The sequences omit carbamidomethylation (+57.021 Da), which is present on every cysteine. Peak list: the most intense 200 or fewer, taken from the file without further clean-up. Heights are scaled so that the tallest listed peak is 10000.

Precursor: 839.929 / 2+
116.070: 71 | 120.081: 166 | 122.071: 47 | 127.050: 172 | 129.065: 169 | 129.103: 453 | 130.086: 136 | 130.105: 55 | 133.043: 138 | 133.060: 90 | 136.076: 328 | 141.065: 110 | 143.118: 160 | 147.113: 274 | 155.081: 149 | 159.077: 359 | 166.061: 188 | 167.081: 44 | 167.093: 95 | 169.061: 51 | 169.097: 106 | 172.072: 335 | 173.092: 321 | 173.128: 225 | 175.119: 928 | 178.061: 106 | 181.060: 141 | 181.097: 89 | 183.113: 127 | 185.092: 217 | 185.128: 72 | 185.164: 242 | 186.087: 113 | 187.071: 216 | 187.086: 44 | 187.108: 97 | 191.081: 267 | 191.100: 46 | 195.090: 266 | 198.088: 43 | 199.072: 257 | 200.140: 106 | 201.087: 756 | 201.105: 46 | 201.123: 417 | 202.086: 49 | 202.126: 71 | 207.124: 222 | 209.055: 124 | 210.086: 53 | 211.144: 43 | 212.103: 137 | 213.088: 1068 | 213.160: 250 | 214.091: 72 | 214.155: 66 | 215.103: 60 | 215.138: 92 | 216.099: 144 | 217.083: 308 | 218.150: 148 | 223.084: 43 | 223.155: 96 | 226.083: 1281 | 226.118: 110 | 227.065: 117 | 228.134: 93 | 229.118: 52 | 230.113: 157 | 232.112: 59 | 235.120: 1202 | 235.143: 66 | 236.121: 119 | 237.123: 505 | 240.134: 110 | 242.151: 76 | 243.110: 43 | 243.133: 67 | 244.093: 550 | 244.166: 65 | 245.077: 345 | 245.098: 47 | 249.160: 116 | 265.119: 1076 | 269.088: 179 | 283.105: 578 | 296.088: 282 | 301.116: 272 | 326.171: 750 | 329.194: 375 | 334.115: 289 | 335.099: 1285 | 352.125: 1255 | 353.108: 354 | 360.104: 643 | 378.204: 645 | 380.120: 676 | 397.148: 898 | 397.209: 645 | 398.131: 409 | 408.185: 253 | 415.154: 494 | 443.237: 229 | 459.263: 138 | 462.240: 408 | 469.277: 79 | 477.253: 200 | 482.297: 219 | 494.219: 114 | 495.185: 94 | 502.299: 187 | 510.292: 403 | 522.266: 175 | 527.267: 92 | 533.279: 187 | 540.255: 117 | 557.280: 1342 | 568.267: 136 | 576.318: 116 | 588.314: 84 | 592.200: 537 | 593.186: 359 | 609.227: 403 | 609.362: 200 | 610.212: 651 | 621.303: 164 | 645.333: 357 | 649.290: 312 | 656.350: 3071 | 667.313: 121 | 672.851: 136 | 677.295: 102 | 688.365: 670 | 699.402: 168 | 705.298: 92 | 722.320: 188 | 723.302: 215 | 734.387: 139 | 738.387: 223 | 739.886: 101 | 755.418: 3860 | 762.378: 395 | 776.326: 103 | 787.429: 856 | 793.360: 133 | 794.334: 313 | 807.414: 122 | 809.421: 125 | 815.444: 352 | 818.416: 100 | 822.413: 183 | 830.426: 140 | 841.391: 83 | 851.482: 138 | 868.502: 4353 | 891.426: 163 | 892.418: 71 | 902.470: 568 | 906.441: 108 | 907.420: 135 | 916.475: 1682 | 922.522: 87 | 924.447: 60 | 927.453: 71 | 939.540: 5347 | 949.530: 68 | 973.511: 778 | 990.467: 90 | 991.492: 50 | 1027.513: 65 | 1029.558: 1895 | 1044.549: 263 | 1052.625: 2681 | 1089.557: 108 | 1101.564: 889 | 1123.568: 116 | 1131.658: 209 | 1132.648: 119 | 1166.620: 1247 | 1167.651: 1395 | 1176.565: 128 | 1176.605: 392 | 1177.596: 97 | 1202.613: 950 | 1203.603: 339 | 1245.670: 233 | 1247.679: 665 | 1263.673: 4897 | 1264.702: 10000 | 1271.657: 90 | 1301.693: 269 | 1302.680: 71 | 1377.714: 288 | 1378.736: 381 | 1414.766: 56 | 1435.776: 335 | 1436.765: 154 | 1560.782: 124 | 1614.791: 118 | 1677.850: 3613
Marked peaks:
- internal GP, 155.081
- internal NG, 172.072
- y1, 175.119
- internal PD-CO, 185.092
- internal LA, 185.128
- internal LV-CO, 185.164
- internal DL-CO, 201.123
- internal DL-CO 13C, 202.126
- internal NP, 212.103
- internal PD, 213.088
- internal LV, 213.160
- internal PD 13C, 214.091
- a2, 216.099
- b2-H2O, 226.083
- b2-NH3, 227.065
- internal DL, 229.118
- b2, 244.093
- b2 13C, 245.098
- b3-H2O, 283.105
- b3, 301.116
- internal PDL, 326.171
- y3, 329.194
- b4-H2O, 397.148
- internal PDLA, 397.209
- b4-NH3, 398.131
- b4, 415.154
- y4, 443.237
- b5-NH3, 495.185
- internal PDLAL, 510.292
- y5-NH3, 540.255
- y5, 557.280
- b6-H2O, 609.227
- internal PDLALV, 609.362
- b6-NH3, 610.212
- y6, 656.350
- b7-NH3, 723.302
- y7-NH3, 738.387
- y7, 755.418
- b8-NH3, 794.334
- y8-NH3, 851.482
- y8, 868.502
- b9-H2O, 906.441
- b9-NH3, 907.420
- b9, 924.447
- y9, 939.540
- y10, 1052.625
- y11, 1167.651
- y12-NH3, 1247.679
- y12, 1264.702
- y13, 1378.736
- y14, 1435.776
Assignment: ENGNPDLALVVNNGPR
Estimated probability: 99%
PTMs: none
Calculated mass: 1677.8434 Da
Intensity explained: 50%
Cleavages seen: 13 of 15
Source protein: Arginine biosynthesis bifunctional protein ArgJ (argJ, A0ABY3ZCK8)
Protein positions: 20-35
Organism: Streptomyces rimosus
Precursor neutral mass: 1677.843 Da
Residues the ladder does not order: E1-N2, G14-P15

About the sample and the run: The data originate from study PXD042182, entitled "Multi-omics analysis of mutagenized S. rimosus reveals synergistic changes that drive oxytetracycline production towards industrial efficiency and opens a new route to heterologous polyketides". Source organism: Streptomyces rimosus subsp. rimosus. The sample: material: cells. Cleavage enzyme: trypsin. The spectra were recorded on Q Exactive HF. Note that fragments of known charge are reported as if singly charged.